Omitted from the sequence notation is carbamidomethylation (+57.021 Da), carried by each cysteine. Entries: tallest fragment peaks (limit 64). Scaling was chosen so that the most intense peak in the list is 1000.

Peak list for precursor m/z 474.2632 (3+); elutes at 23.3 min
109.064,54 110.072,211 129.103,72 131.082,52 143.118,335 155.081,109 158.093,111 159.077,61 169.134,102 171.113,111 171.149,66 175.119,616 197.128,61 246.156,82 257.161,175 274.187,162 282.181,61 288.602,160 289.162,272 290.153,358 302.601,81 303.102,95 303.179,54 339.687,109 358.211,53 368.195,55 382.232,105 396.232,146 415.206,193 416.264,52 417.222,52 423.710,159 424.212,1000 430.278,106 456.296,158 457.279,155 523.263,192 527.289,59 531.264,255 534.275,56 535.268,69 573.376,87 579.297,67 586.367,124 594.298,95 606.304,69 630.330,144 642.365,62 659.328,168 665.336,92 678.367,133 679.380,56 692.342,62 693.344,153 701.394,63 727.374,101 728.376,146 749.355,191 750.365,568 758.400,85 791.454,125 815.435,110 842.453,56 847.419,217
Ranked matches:
1. HGRIDVLVNNAGR 99%
PTMs: none
Theoretical neutral mass: 1419.7695 Da
Precursor error: -1.2 ppm
Share of listed intensity explained: 27%
Bond coverage: 8 of 12
Measured neutral mass: 1419.768 Da
Order taken from the database: G2-D5, A11-G12
Explained peaks:
175.119,y1
290.153,b5^2
531.264,y5
110.072,immonium H
396.232,b7^2
630.330,y6
678.367,b6
791.454,b7
158.093,y1-NH3
339.687,b6^2
579.297,b5
642.365,y12^2
527.289,y10-NH3^2
303.179,y3
417.222,y4
Likely also present: TRVCAAVAAGAYGR/3 at m/z 474.91, with y5 523.263, y6 594.298, b6 659.328, y7 665.336, b7 758.400

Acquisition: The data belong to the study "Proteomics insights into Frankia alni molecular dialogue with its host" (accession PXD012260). Sampled organism(s): Frankia alni ACN14a. Conditions of this sample: strain: ACN14a. Proteins were proteolysed with trypsin. The instrument was Q Exactive.